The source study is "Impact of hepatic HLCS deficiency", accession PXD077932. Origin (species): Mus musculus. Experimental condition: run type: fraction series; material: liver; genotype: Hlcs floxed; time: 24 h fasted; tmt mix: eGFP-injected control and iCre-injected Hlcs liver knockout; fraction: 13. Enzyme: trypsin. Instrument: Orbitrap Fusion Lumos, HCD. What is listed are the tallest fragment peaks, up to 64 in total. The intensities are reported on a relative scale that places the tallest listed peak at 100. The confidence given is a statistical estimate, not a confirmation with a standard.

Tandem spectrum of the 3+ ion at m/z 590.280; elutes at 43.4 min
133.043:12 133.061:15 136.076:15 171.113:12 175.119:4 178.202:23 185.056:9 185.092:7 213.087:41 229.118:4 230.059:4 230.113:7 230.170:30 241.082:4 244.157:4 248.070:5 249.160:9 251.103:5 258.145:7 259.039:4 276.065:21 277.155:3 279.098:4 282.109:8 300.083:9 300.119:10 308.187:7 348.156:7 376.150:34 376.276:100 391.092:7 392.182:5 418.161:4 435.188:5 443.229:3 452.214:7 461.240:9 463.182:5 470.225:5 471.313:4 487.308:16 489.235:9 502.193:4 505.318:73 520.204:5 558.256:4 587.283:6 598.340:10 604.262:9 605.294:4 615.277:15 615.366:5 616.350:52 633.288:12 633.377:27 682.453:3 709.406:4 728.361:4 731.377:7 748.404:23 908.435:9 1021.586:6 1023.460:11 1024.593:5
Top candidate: LGSPDYIDC[Carbamidomethyl]DQEK[TMT6plex] 99%
Modifications: carbamidomethylation on C9 and a TMT 6/10/11-plex tag on K13
Elemental formula: C72[13C]4H118N17[15N]O28S
Share of listed intensity explained: 81%
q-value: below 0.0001
Protein match: 6-phosphofructo-2-kinase/fructose-2,6-bisphosphatase 1 (Pfkfb1, P70266)
Location: 176-188
Protein's organism: Mus musculus
Peak assignments: immonium C(cam) = 133.043, immonium Y = 136.076, b2 = 171.113, int(SP) = 185.092, int(PD) = 213.087, int(ID) = 229.118, tag ion = 230.170, y2-H2O^2+ = 244.157, int(DC[Carbamidomethyl]-CO) = 248.070, int(YI-CO) = 249.160, int(DY-CO) = 251.103, b3 = 258.145, int(DC[Carbamidomethyl]) = 276.065, int(YI) = 277.155, int(DY) = 279.098, int(SPD-H2O) = 282.109, int(SPD) = 300.119, y3-H2O^2+ = 308.187, int(PDY) = 376.150, y1 = 376.276, int(DC[Carbamidomethyl]D) = 391.092, int(DYI) = 392.182, b5-H2O = 452.214, int(SPDY) = 463.182, b5 = 470.225, y2-H2O = 487.308, int(PDYI) = 489.235, y2 = 505.318, int(PDYID) = 604.262, a6 = 605.294, b6-H2O = 615.277, y3-H2O = 615.366, y3-NH3 = 616.350, b6 = 633.288, y3 = 633.377, b7-H2O = 728.361, y4-NH3 = 731.377, y4 = 748.404, y5 = 908.435, y6 = 1023.460